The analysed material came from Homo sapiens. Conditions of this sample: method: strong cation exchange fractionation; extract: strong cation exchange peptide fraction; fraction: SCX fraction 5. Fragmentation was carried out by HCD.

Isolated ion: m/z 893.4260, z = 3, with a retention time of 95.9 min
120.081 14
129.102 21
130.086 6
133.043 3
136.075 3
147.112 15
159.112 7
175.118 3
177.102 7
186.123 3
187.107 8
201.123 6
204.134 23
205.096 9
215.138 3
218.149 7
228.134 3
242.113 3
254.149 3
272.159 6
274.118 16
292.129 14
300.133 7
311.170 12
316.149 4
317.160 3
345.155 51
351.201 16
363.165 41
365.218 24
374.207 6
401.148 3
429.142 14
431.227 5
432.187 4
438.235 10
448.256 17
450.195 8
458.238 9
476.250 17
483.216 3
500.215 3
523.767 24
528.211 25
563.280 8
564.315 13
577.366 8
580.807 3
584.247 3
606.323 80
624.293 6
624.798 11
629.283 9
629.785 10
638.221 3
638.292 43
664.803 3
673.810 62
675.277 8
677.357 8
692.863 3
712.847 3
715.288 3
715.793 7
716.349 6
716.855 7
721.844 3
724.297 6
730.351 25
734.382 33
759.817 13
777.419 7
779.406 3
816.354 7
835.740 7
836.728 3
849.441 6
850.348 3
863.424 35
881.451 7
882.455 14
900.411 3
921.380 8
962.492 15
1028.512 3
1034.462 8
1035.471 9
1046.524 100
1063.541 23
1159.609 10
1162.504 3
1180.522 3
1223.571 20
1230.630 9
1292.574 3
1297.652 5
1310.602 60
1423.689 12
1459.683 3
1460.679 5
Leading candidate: [+42.0106]-SSASAPPPRGFSAISC[+57.0215]TVEGAPASFGK (confidence 0.90)
PTMs: acetylation on the N-terminus and carbamidomethylation on C16
Mass error: -9.1 ppm
Matched intensity: 39%
From protein: Multivesicular body subunit 12A (MVB12A, Q96EY5)
Residues: 18-44
Measured neutral mass: 2677.256 Da
Order not shown by the fragments: S1-A13, P22-A23
Assigned peaks:
| m/z | ion |
|---|---|
| 606.323 | y6 |
| 1310.602 | y13 |
| 363.165 | int GFSA |
| 863.424 | y9 |
| 734.382 | y8 |
| 204.134 | y2 |
| 1063.541 | y11 |
| 129.102 | y1-H2O |
| 1223.571 | y12 |
| 274.118 | int GFS-H2O |
| 351.201 | y3 |
| 147.112 | y1 |
| 962.492 | y10 |
| 120.081 | immonium F |
| 292.129 | int GFS |
| 1423.689 | y14 |
| 438.235 | y4 |
| 187.107 | y2-NH3 |
| 677.357 | y7 |
| 130.086 | y1-NH3 |
| 272.159 | int SAI |
| 432.187 | int AISC[+57.0215] |
| 133.043 | immonium C(cam) |
| 186.123 | y2-H2O |
| 254.149 | int SAI-H2O |